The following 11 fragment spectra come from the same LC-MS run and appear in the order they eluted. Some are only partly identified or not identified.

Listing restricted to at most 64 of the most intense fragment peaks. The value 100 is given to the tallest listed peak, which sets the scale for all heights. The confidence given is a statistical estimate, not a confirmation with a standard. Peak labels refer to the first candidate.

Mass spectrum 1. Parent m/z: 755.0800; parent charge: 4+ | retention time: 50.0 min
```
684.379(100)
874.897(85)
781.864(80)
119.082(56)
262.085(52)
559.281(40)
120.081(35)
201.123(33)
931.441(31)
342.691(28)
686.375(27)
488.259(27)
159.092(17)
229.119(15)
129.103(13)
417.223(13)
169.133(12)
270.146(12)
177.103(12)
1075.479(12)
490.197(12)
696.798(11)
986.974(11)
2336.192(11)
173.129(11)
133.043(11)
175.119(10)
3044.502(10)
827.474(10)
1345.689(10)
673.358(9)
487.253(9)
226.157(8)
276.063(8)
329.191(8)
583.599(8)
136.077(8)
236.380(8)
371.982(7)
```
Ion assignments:
175.119  y1
329.191  y3
559.281  y9^2
696.798  y11^2
781.864  y13^2
874.897  y14^2
583.599  y14^3
931.441  y15^2
1075.479  y17^2
262.085  b2
490.197  b4
986.974  y16-17^2
201.123  internal-VE-28
229.119  internal-VE
276.063  internal-DC(cam)
120.081  immonium F
133.043  immonium C(cam)
159.092  immonium W
Candidate: TC(cam)VEFDDC(cam)QIWGIC(cam)DQKC(cam)ESRPGR isolated at M+1
ID confidence: 0.90
Modifications: carbamidomethylation on C2, carbamidomethylation on C8, carbamidomethylation on C14 and carbamidomethylation on C18 | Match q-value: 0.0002 | Precursor neutral mass: 3016.291 Da (M+1 peak)

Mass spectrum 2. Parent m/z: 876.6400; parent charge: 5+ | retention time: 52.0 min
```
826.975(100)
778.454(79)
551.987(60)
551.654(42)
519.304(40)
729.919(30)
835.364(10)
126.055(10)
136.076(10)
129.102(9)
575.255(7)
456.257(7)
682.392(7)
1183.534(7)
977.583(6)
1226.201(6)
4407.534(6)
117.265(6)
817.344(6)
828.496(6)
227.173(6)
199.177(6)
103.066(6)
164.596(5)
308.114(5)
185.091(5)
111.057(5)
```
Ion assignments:
456.257  y4
977.583  y9
729.919  y14^2
778.454  y15^2
519.304  y15^3
826.975  y16^2
551.654  y16^3
835.364  b7
575.255  b5-17
817.344  b7-18
1183.534  b20-17^2
185.091  internal-PS
136.076  immonium Y
551.987  y16^3 M+1
Candidate: QTTNFENPIYAQMENEQKESVAATPPPSPSLPAKPKPPSR isolated at M+2
ID confidence: 0.25
Other candidates: QTTNFENPIYAQMEN(deam)EQKESVAATPPPSPSLPAKPKPPSR isolated at M+1 (0.20); QTTNFENPIYAQ(deam)MENEQKESVAATPPPSPSLPAKPKPPSR isolated at M+1 (0.05); QTTNFENPIYAQMENEQ(deam)KESVAATPPPSPSLPAKPKPPSR isolated at M+1 (0.05); something else (0.45)
Precursor neutral mass: 4378.164 Da (M+2 peak)

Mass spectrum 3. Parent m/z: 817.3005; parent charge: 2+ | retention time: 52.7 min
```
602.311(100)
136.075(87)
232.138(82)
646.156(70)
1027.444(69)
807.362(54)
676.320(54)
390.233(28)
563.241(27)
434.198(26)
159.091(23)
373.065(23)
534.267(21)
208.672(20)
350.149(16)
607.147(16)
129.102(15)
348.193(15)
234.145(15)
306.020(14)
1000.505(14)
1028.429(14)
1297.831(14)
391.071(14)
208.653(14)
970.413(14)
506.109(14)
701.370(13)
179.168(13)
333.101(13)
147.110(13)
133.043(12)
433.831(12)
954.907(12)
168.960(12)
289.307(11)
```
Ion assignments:
232.138  y2
434.198  y4
563.241  y5
676.320  y6
807.362  y7
970.413  y8
1027.444  y9
391.071  b3
607.147  b5
373.065  b3-18
646.156  b6-18
133.043  immonium C(cam)
136.075  immonium Y
Candidate: C(pyrocam)SC(cam)DTGYMLESDGR
ID confidence: 0.75
Other candidates: something else (0.25)
Precursor neutral mass: 1632.586 Da

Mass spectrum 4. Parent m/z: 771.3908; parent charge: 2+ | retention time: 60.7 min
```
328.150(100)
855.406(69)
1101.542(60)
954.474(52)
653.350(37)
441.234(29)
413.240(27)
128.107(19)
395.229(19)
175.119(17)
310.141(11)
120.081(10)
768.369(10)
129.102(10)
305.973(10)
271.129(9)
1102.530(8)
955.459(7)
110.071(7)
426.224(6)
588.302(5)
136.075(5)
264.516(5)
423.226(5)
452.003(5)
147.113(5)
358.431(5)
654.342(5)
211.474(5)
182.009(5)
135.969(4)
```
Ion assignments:
175.119  y1
426.224  y4
653.350  y6
768.369  y7
855.406  y8
954.474  y9
1101.542  y10
271.129  b2
328.150  b3
441.234  b4
588.302  b5
310.141  b3-18
423.226  b4-18
128.107  a1
413.240  a4
110.071  immonium H
120.081  immonium F
Candidate: (ac)-LDGLFVSDLNGGHR
ID confidence: 0.90
Modifications: acetylation on the N-terminus | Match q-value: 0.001 | Precursor neutral mass: 1540.767 Da

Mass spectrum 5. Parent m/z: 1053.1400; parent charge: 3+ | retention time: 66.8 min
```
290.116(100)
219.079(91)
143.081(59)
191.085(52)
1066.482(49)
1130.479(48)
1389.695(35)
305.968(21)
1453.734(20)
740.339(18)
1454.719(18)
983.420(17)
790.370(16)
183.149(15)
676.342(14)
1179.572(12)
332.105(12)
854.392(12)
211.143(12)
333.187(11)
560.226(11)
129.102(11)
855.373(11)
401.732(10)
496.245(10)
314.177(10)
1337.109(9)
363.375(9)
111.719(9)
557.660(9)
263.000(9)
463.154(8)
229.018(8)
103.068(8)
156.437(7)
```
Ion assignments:
333.187  y3
496.245  y4
740.339  y6
854.392  y7
983.420  y8
1130.479  y9
1453.734  y12
219.079  b2
290.116  b3
676.342  y6-64
1179.572  y10-64
191.085  a2
183.149  internal-PI-28
211.143  internal-PI
332.105  internal-SED
Candidate: SMAMSEDFVMEMGKQPIIFENPM(ox)YSAR isolated at M+2
ID confidence: 0.60
Other candidates: SMAMSEDFVMEMGKQPIIFENP(ox)MYSAR isolated at M+2 (0.25); something else (0.15)
Precursor neutral mass: 3156.398 Da (M+2 peak)

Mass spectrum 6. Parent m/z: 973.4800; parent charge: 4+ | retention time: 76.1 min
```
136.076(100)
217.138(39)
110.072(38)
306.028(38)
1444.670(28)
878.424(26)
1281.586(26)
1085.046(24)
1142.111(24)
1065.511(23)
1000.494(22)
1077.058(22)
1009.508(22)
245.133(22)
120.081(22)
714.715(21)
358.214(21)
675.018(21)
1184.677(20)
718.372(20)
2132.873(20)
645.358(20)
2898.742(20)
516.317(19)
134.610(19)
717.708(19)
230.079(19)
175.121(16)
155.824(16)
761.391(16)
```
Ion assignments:
175.121  y1
516.317  y4
645.358  y5
1065.511  y8
1281.586  y10
1444.670  y11
245.133  b2
358.214  b3
1085.046  b19^2
761.391  b20^3
217.138  a2
110.072  immonium H
120.081  immonium F
136.076  immonium Y
Candidate: MILVHQLSHPWGIAVHDSFLYYTDEQYEVIER isolated at M+2
ID confidence: 0.85
Other candidates: MILVHQ(deam)LSHPWGIAVHDSFLYYTDEQYEVIER isolated at M+1 (0.05)
Modifications: none | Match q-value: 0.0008 | Precursor neutral mass: 3889.891 Da (M+2 peak)

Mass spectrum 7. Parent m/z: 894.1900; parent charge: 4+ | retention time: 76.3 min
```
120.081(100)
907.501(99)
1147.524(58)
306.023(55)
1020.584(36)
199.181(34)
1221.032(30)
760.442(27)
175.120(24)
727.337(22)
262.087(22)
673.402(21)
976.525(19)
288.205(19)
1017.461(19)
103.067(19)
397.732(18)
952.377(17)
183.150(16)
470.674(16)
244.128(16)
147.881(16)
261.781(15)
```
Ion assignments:
175.120  y1
288.205  y2
673.402  y6
760.442  y7
907.501  y8
1020.584  y9
262.087  b2
1147.524  b19^2
1221.032  b20^2
952.377  b8-17
1017.461  b17-17^2
120.081  immonium F
Candidate: C(cam)TFGFQLDTDERHC(cam)IAVQN(deam)FLIFSSQVAIR
ID confidence: 0.50
Other candidates: C(cam)TFGFQ(deam)LDTDERHC(cam)IAVQNFLIFSSQVAIR (0.15); C(cam)TFGFQLDTDERHC(cam)IAVQNFLIFSSQVAIR isolated at M+1 (0.15); C(cam)TFGFQLDTDERHC(cam)IAVQ(deam)NFLIFSSQVAIR (0.10)
Precursor neutral mass: 3572.731 Da

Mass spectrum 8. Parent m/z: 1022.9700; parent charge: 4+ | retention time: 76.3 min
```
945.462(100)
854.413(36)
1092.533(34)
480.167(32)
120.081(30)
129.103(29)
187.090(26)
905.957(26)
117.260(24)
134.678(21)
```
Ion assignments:
945.462  y7
1092.533  y8
854.413  y14^2
129.103  y1-18
120.081  immonium F
Candidate: MMEMFGLVEKDFSSVEGVSM(ox)EPGTFNVFPC(cam)YQLHK isolated at M+2
ID confidence: 0.15
Other candidates: MMEM(ox)FGLVEKDFSSVEGVSMEPGTFNVFPC(cam)YQLHK isolated at M+2 (0.15); M(ox)MEMFGLVEKDFSSVEGVSMEPGTFNVFPC(cam)YQLHK isolated at M+2 (0.15); MM(ox)EMFGLVEKDFSSVEGVSMEPGTFNVFPC(cam)YQLHK isolated at M+2 (0.15); something else (0.40)
Precursor neutral mass: 4087.851 Da (M+2 peak)

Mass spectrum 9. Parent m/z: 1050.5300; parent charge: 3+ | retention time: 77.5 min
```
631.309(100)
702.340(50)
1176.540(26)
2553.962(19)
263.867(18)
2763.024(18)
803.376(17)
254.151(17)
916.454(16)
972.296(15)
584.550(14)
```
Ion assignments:
631.309  y6
702.340  y7
803.376  y8
1176.540  y11
254.151  b3-18
Candidate: GTLVEEINC(cam)KGTSLENLIMEITAPDSQGK isolated at M+2
ID confidence: 0.50
Other candidates: something else (0.50)
Precursor neutral mass: 3148.568 Da (M+2 peak)

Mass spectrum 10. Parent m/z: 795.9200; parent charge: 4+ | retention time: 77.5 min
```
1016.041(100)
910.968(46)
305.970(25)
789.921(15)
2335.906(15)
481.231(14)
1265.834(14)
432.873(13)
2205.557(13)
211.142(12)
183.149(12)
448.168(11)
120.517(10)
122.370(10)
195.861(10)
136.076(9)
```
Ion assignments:
789.921  y13^2
910.968  y15^2
1016.041  y17^2
183.149  internal-PL-28
211.142  internal-PL
136.076  immonium Y
Candidate: QSYLTLESGAVPLLEDTASRIDELFQKR isolated at M+1
ID confidence: 0.55
Other candidates: something else (0.45)
Precursor neutral mass: 3179.651 Da (M+1 peak)

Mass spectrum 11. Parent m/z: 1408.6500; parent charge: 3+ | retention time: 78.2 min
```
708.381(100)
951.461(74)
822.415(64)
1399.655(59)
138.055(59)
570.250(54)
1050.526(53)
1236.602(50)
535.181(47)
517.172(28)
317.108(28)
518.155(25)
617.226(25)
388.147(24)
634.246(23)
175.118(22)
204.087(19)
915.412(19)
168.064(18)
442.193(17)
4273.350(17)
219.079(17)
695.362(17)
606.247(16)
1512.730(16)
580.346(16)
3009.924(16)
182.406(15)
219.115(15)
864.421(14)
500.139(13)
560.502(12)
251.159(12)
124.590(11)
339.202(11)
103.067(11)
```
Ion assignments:
175.118  y1
708.381  y6
822.415  y7
951.461  y8
1050.526  y9
1236.602  y10
1399.655  y11
1512.730  y12
317.108  b3
388.147  b4
535.181  b5
634.246  b6
915.412  b9
517.172  b5-18
518.155  b5-17
570.250  b6-64
617.226  b6-17
219.079  internal-AM(ox)
339.202  internal-PIAG
580.346  internal-PIAGIQ
Candidate: SNDAM(ox)VPIAGIQN(deam)GLDVEFDDAEQYIYWVENPGEIHR isolated at M+2
ID confidence: 0.70
Other candidates: SNDAM(ox)VPIAGIQNGLDVEFDDAEQYIYWVENPGEIHR isolated at M+3 (0.10); something else (0.20)
Precursor neutral mass: 4222.928 Da (M+2 peak)

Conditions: This sample is of Homo sapiens origin. Conditions of this sample: run type: fraction series; material: kidney cortex biopsy, pooled; fraction: gel slice 01. Digestion enzyme: trypsin. Measured on Q Exactive HF.